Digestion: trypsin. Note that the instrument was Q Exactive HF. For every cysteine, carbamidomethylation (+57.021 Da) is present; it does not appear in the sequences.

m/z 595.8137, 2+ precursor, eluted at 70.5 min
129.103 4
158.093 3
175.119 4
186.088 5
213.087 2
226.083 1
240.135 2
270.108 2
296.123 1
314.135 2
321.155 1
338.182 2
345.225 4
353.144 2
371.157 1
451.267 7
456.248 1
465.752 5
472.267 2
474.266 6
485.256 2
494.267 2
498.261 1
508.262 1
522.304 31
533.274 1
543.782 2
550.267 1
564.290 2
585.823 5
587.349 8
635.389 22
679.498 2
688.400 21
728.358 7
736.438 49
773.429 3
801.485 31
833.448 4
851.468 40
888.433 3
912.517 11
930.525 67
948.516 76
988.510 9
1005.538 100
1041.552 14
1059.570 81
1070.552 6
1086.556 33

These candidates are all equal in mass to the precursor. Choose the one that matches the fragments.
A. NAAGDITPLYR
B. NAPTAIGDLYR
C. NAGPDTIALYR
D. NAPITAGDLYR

C fits best.

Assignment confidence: 0.99
Peak annotations:
175.119,y1
338.182,y2
451.267,y3
522.304,y4
635.389,y5
736.438,y6
851.468,y7
948.516,y8
1005.538,y9
186.088,b2
321.155,y2-NH3
833.448,y7-H2O
465.752,y8-H2O++
988.510,y9-NH3
494.267,y9-H2O++
226.083,b3-NH3
158.093,a2
213.087,PD internal
270.108,GPD internal
296.123,PDT-H2O internal
314.135,PDT internal
371.157,GPDT internal
Probably mixed in: KEELTLEGIR, 2+, precursor 594.34. Ions: y3 345.225, y4 474.266, y5 587.349, y6 688.400, y7 801.485, y8 930.525, y9 1059.570